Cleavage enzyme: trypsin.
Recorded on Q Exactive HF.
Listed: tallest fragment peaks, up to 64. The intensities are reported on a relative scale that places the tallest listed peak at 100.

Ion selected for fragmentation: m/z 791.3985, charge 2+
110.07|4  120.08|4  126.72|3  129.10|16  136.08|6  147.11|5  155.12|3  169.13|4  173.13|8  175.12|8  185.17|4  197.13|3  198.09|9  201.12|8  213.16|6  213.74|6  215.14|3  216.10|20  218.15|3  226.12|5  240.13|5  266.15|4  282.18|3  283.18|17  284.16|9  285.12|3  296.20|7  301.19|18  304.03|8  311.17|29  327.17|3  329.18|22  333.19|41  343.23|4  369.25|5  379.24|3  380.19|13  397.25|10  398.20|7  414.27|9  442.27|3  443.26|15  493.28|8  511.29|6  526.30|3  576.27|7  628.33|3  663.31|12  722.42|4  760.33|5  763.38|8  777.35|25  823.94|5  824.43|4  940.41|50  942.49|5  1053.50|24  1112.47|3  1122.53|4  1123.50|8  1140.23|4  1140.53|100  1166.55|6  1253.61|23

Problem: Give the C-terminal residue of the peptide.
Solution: Arginine, i.e. R.

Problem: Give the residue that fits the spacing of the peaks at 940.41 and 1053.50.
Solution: Observed difference: 113.09. Matching residue: leucine or isoleucine (L/I). Residue mass: 113.08.

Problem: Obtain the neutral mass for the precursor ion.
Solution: Taking the proton mass 1.00728 off the m/z and then multiplying by 2 gives 1580.782 Da.

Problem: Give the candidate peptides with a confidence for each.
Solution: AGSLISLYNSGADGTR, probability 0.99

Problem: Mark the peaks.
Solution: 136.08 immonium Y, 173.13 internal SL-CO, 175.12 y1, 198.09 b3-H2O, 201.12 internal SL, 216.10 b3, 301.19 a4, 311.17 b4-H2O, 329.18 b4, 333.19 y3, 511.29 b6-H2O, 576.27 y6, 663.31 y7, 760.33 y8-NH3, 777.35 y8, 940.41 y9, 1053.50 y10, 1122.53 y11-H2O, 1123.50 y11-NH3, 1140.53 y11, 1253.61 y12

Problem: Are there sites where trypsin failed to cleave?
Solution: None.

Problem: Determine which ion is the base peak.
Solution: Peak m/z 1140.53 -> y11: the last 11 residues (SLYNSGADGTR), charge 1+.

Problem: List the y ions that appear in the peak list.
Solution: y1, y3, y6, y7, y8, y9, y10, y11 and y12.